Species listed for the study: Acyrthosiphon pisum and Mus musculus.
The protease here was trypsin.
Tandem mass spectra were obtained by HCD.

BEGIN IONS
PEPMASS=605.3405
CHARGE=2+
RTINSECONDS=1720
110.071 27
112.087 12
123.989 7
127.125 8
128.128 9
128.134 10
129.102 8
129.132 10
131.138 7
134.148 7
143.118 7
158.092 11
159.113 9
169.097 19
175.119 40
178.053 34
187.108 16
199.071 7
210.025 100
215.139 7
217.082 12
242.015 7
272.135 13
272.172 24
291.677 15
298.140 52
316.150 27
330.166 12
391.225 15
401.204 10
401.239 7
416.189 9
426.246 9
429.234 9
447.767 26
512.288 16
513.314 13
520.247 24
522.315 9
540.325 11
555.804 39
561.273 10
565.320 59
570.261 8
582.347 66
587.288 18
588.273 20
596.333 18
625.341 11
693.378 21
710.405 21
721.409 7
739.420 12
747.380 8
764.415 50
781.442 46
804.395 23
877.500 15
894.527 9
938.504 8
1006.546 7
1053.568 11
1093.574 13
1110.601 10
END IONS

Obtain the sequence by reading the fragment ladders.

A precursor at m/z 605.3405 with charge 2+ means a neutral mass of 1208.666 Da.

We read the y series from the C-terminus, starting from water plus a proton (19.018):
y1 175.119: +156.101 = R
y2 272.172: +97.053 = P
y(n) 582.347: +310.175 = a gap (residues unknown)
y(n) 710.405: +128.058 = Q
y(n) 781.442: +71.037 = A
y(n) 894.527: +113.085 = L/I
y(n) 1110.601: +216.074 = a gap that fits D + T, or E + S (order open)
Intact peptide (MH+) less the final y ion: 99.07 = V

b ions, from the N-terminus, starting at a proton (1.007):
b2 187.108: +186.101 = a gap that fits S + V (order open)
b3 316.150: +129.042 = E
b4 429.234: +113.084 = L/I
b(n) 938.504: +509.270 = a gap (residues unknown)
Last b ion to MH+ minus water: 253.16 = a gap that fits P + R (order open)

Between the cleavages of b 187.108 and y 1110.601, by the precursor mass: 87.03 = S

From these steps alone: VSELAQ<310.175>PR. Any L could be I.

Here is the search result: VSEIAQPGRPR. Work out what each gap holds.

PGR weighs 310.175, for the gap of 310.175.
The whole peptide comes to 1208.663 Da, against 1208.666 measured.

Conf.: firm, 99%
Assignments: 112.087 = immonium R-NH3 | 158.092 = y1-NH3 | 159.113 = a2 | 169.097 = b2-H2O | 175.119 = y1 | 187.108 = b2 | 199.071 = internal SE-H2O | 217.082 = internal SE | 272.172 = y2 | 291.677 = y5^2 | 298.140 = b3-H2O | 316.150 = b3 | 330.166 = internal SEI | 391.225 = y7^2 | 401.204 = internal SEIA | 401.239 = a4 | 429.234 = b4 | 447.767 = y8^2 | 512.288 = y9^2 | 555.804 = y10^2 | 565.320 = y5-NH3 | 582.347 = y5 | 596.333 = parent-H2O^2 | 693.378 = y6-NH3 | 710.405 = y6 | 764.415 = y7-NH3 | 781.442 = y7 | 877.500 = y8-NH3 | 894.527 = y8 | 938.504 = b9 | 1006.546 = y9-NH3 | 1093.574 = y10-NH3 | 1110.601 = y10